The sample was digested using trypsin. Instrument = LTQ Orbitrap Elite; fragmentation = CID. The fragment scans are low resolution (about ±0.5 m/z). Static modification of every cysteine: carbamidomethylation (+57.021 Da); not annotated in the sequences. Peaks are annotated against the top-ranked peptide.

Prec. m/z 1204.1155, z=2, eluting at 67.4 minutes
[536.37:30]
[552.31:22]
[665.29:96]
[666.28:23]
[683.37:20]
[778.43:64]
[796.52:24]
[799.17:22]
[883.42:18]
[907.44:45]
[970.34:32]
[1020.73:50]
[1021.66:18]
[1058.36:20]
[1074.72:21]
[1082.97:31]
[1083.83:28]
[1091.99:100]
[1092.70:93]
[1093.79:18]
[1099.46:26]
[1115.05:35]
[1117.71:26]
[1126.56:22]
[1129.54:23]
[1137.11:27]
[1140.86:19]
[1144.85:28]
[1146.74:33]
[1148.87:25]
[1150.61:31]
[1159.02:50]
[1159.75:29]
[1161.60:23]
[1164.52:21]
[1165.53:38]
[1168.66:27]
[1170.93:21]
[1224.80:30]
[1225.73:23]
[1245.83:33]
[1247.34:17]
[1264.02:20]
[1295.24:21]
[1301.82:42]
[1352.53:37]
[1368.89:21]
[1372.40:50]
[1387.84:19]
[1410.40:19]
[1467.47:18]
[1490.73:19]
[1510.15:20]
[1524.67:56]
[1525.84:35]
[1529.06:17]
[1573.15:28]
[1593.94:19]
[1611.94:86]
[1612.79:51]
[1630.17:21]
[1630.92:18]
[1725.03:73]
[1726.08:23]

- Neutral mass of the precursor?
  2406.216 Da, from (m/z − 1.00728) × 2.

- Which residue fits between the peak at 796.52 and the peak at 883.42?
  Delta = 86.90; match: serine (S) (residue mass 87.03).

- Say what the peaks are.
  y4 at 536.37; y5 +E at 665.29; y6 +L at 778.43; y7 +E at 907.44; y8 +L at 1020.73; y10 +GF at 1224.80; y11 +Q at 1352.53; y13 +GD at 1524.67; y14 +S at 1611.94; y15 +L at 1725.03; y17^2 +TI at 970.34; y19^2 +PF at 1091.99; y20^2 +I at 1148.87; b6 at 683.37; b7 +L at 796.52; b8 +S at 883.42; b13 at 1387.84; b5-H2O at 552.31; y8 iso1 at 1021.66; y10 iso1 at 1225.73; y13 iso1 at 1525.84; y14 iso1 at 1612.79; y15 iso1 at 1726.08

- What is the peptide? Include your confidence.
  (pyro)-QIPFTILSGDQGFLELENQFK [very strong]